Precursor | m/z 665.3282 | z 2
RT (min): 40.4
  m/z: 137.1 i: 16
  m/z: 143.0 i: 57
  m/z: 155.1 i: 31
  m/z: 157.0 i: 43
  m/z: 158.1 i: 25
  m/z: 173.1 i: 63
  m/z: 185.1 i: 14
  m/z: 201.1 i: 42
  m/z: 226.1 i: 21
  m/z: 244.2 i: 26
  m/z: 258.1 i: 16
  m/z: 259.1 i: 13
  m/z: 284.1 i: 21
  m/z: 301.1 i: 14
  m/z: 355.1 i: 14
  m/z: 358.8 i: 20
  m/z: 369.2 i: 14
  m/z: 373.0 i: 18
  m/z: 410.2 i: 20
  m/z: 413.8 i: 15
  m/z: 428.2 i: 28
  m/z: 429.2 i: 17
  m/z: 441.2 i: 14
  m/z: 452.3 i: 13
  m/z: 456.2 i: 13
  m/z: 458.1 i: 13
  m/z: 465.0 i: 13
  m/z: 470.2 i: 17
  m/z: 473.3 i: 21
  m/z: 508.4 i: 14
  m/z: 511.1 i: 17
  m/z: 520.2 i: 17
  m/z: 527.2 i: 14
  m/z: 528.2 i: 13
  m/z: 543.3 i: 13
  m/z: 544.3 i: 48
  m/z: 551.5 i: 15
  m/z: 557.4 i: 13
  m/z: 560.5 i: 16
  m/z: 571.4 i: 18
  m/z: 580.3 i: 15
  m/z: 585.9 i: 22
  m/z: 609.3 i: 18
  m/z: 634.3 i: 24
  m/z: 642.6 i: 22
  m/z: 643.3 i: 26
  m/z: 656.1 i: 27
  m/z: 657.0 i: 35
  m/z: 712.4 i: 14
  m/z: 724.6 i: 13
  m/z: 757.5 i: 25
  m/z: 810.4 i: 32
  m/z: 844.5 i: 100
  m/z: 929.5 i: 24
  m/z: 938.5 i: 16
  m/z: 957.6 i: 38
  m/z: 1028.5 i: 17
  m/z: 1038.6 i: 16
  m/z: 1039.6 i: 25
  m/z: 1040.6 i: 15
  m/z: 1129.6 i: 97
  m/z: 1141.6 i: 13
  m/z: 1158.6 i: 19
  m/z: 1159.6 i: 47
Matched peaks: 137.1 (y1-H2O), 155.1 (y1), 173.1 (a2), 201.1 (b2), 258.1 (b3), 355.1 (b4-H2O), 456.2 (y4-NH3), 473.3 (y4), 544.3 (y5), 643.3 (y6), 757.5 (y7), 844.5 (y8), 957.6 (y9), 1028.5 (b11), 1129.6 (y11), 1158.6 (b12-NH3)
Best hit: AEGDISNVANGFK[+8.0142], probability 99%
Molecular formula: C50[13C]6H88N14[15N]2O21
Bonds covered: 10 of 12
Protein match: Ataxin-10 (ATXN10, Q9UBB4)
Location: 359-371
Observed mass: 1328.642 Da

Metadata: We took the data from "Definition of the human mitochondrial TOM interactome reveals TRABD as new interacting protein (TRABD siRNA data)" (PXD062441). Derived from Homo sapiens. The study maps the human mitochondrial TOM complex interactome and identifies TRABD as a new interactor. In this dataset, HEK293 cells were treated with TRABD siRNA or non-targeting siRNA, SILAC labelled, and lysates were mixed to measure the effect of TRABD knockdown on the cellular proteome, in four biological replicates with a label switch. Experimental condition: strain: HEK293 Flp-In T-REx; material: whole cell lysate; medium: SILAC DMEM high glucose with 10% dialyzed FBS; time: 72 h after siRNA transfection; silac mix: TRABD siRNA versus non-targeting siRNA. Digest: trypsin. Spectra were recorded on Orbitrap Ascend using HCD fragmentation. MS2 resolution: low (0.5 m/z tolerance).